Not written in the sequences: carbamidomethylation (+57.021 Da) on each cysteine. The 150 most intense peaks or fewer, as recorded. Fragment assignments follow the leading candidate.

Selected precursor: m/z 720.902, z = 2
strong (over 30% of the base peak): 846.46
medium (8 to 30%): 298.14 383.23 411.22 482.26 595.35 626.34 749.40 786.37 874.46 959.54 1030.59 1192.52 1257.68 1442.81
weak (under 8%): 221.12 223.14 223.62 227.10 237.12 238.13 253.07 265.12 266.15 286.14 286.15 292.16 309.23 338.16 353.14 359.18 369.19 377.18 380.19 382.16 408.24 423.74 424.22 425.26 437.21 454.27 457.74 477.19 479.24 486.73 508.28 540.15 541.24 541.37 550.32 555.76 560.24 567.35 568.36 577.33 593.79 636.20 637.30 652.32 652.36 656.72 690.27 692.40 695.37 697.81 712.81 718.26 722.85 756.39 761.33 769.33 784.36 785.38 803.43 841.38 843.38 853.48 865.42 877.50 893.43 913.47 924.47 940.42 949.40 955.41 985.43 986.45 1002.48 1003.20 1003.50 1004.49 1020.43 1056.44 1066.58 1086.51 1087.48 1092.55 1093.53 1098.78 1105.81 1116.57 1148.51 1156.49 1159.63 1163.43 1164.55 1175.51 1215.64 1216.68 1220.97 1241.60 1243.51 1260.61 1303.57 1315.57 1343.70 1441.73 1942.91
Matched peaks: {"266.15": "int. PPA", "298.14": "int. PEA", "383.23": "a4", "411.22": "b4", "423.74": "y8++", "454.27": "a5", "482.26": "b5", "508.28": "int. PEALP", "577.33": "b6-H2O", "595.35": "b6", "652.36": "y6", "692.40": "b7", "749.40": "y7", "846.46": "y8", "959.54": "y9", "1030.59": "y10", "1159.63": "y11"}
Match: ALPEALPPPATAHR
P(correct): 90%
Calculated monoisotopic mass: 1439.7885 Da; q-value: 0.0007; Taxon: Homo sapiens

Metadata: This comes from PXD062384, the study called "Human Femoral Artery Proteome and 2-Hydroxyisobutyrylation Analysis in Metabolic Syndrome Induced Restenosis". Sample origin: Homo sapiens. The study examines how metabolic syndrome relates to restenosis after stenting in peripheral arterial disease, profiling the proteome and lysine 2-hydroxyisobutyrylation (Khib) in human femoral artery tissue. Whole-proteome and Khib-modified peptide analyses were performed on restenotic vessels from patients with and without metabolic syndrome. The proteins underwent trypsin digestion. The mass spectrometer used for acquisition was timsTOF Pro. Fragments with a clear isotope pattern were recalculated as singly charged ions.